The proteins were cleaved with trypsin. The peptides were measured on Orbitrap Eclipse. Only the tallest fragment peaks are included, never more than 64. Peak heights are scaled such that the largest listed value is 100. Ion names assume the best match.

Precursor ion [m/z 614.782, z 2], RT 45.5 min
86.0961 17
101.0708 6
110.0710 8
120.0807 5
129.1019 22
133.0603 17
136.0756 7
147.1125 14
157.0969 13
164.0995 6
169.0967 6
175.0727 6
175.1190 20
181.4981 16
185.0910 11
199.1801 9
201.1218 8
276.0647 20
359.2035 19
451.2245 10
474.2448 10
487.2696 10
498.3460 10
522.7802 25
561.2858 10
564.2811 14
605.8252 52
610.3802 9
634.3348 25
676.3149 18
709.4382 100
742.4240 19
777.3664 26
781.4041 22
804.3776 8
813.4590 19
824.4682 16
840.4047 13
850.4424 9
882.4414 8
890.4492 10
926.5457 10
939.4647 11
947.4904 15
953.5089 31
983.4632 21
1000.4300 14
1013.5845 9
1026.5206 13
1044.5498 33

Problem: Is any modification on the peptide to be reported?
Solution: No, none to report.

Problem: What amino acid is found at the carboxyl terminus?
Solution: Arginine (R)

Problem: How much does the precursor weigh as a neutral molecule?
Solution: (m/z − 1.00728) × 2 = 1227.549 Da.

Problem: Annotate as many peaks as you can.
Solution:
m/z 175.12: y1
m/z 359.20: y3
m/z 487.27: y4
m/z 634.33: y5
m/z 781.40: y6
m/z 882.44: y7
m/z 939.46: y8
m/z 1026.52: y9
m/z 175.07: a2
m/z 101.07: immonium Q
m/z 120.08: immonium F

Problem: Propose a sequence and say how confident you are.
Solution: DSSGTFFQPSR (99%)

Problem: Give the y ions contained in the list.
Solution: y1, y3, y4, y5, y6, y7, y8 and y9.